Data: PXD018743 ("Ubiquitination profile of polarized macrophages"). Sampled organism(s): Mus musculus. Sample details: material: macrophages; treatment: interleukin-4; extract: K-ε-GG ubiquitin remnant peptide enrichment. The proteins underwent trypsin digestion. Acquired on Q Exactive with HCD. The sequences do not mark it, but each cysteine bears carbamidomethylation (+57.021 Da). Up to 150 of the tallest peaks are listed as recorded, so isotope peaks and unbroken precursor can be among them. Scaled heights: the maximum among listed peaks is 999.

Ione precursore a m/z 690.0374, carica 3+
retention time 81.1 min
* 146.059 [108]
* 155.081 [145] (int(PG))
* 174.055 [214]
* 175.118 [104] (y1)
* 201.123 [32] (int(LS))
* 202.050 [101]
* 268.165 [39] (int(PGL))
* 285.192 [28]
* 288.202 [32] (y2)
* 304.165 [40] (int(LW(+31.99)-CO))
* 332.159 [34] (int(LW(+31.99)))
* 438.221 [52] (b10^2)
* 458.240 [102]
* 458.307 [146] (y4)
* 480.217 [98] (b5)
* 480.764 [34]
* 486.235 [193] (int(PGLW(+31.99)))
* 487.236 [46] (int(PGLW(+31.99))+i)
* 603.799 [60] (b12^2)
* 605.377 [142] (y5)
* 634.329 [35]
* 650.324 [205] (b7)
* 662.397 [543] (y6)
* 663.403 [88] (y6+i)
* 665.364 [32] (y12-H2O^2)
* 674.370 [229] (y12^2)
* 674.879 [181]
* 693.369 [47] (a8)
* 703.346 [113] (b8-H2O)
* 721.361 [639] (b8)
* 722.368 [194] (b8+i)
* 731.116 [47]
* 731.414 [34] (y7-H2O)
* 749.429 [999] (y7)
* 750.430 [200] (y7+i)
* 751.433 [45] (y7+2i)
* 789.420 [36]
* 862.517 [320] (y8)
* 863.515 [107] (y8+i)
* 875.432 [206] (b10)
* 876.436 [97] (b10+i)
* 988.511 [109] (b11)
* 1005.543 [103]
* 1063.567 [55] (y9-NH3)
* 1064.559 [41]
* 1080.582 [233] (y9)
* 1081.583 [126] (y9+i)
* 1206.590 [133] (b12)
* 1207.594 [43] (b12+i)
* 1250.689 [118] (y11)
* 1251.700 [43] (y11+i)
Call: SPSHAGLAPGLW(+31.99)LSGFGLLR, 90%
Modified residues: dioxidation on W12
Theoretical neutral mass: 2067.0902 Da
Precursor error: +0.1 ppm
Share of listed intensity explained: 86%
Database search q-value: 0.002
Protein: Arf-GAP with Rho-GAP domain, ANK repeat and PH domain-containing protein 3 (Arap3, Q8R5G7)
Order taken from the database: S1-A5, G6-L7, G17-L18